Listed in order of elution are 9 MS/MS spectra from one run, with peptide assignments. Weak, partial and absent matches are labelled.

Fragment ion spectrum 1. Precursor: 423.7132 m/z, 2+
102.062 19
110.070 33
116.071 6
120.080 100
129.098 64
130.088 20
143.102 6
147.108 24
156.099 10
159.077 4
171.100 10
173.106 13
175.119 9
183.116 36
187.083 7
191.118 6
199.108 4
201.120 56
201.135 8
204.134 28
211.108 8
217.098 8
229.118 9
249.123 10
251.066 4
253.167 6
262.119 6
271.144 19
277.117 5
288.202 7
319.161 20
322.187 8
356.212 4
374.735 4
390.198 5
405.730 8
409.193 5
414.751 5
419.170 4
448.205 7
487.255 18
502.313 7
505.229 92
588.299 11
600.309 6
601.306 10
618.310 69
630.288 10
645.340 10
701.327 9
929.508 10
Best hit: EVLGEDGK - highly likely
Error: -1.4 ppm
Bond coverage: 5 of 7
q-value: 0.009
Assignments: 204.134 y2+, 319.161 y3+, 448.205 y4+, 505.229 y5+, 618.310 y6+, 229.118 b2+, 130.088 y1-NH3+, 211.108 b2-H2O+

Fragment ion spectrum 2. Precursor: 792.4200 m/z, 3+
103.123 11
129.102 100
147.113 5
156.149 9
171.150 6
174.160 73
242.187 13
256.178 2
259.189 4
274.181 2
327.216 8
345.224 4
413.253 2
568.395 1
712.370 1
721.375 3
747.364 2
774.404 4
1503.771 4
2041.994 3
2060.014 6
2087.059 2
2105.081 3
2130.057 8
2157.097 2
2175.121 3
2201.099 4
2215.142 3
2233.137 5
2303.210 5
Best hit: unassigned

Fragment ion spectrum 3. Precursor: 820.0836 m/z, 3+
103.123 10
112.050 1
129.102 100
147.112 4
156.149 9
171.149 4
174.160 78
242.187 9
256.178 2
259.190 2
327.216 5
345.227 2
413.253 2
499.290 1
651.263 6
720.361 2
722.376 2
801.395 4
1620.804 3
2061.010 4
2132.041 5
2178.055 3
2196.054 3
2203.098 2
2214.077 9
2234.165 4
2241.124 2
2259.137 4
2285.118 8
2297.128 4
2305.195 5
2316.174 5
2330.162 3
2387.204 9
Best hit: no peptide assigned

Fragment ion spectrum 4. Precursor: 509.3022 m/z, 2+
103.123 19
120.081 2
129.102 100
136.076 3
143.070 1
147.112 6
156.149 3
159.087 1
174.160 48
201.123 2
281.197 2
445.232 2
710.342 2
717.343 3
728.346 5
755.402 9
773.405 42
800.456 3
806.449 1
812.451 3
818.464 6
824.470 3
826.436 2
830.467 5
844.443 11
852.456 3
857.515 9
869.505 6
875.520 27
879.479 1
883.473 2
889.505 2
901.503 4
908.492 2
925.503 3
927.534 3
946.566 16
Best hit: no confident match

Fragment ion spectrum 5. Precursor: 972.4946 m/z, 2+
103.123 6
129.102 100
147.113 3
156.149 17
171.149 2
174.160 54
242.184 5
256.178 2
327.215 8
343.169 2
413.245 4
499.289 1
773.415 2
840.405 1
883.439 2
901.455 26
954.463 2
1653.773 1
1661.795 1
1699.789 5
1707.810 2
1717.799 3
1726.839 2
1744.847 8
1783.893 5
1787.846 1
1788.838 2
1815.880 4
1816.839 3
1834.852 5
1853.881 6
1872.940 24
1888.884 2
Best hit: unassigned

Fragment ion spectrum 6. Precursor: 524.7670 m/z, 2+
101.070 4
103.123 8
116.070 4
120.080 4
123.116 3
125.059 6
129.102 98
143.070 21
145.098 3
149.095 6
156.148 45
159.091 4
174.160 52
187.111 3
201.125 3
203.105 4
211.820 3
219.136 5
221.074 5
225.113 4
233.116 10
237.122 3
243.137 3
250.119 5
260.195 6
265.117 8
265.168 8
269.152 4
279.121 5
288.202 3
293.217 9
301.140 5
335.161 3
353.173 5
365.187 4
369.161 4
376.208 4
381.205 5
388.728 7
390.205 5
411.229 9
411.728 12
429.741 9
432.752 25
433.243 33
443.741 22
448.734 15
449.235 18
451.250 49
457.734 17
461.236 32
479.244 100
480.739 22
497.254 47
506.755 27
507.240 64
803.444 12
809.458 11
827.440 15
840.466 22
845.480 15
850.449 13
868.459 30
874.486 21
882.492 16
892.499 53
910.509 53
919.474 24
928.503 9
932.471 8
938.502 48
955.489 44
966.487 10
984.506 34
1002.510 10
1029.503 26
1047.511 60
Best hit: none found

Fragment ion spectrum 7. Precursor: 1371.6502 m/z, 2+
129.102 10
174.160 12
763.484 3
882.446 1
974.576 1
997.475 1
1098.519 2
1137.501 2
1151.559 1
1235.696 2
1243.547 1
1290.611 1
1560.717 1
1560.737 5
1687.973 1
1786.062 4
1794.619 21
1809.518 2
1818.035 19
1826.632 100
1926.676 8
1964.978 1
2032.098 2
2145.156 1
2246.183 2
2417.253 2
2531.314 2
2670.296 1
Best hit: not identified

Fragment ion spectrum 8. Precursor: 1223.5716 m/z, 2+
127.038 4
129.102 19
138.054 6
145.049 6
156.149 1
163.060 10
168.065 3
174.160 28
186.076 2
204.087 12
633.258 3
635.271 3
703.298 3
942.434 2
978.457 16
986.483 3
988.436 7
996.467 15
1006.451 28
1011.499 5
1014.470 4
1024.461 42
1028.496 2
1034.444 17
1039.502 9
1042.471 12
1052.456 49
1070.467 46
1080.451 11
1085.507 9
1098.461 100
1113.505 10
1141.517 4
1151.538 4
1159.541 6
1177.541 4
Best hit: no reliable match

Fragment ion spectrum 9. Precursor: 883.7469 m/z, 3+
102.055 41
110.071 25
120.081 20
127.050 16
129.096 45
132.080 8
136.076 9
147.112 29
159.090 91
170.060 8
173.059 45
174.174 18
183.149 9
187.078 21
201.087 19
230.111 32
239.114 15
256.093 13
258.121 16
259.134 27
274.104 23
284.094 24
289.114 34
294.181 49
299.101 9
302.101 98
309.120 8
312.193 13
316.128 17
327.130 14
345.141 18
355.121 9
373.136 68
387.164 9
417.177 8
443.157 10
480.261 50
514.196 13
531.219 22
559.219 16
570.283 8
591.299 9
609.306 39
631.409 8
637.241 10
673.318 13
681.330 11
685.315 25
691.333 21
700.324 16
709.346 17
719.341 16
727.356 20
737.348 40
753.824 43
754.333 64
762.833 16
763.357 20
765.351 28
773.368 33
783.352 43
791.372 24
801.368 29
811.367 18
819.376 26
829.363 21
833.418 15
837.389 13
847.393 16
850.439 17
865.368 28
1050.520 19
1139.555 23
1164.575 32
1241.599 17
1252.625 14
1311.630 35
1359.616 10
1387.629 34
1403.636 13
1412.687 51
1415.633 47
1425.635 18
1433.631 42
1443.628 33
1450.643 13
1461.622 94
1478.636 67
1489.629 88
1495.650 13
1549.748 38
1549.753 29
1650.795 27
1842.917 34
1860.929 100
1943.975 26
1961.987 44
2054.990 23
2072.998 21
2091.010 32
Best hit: NGEAWETPLTHTFNAEQIEWFK picked at isotope +1 - more likely than not; alternatively EGEAWETPLSHTFNAEQIEWFK - less likely
More than one peptide fits the precursor and some of the fragments.
Assignments for the first candidate: 147.112 y1+, 294.181 y2+, 480.261 y3+, 609.306 y4+, 850.439 y6+, 1050.520 y8+, 1164.575 y9+, 1311.630 y10+, 1412.687 y11+, 1549.748 y12+, 1650.795 y13+, 1860.929 y15+, 1961.987 y16+, 2091.010 y17+, 591.299 y4-H2O+, 833.418 y6-NH3+, 1842.917 y15-H2O+, 1943.975 y16-H2O+, 2072.998 y17-H2O+, 355.121 b4-NH3+, 312.193 internal TPL, 387.164 internal EAW, 417.177 internal WET, 102.055 imm E, 110.071 imm H, 120.081 imm F, 159.090 imm W

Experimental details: Cleavage enzyme: trypsin.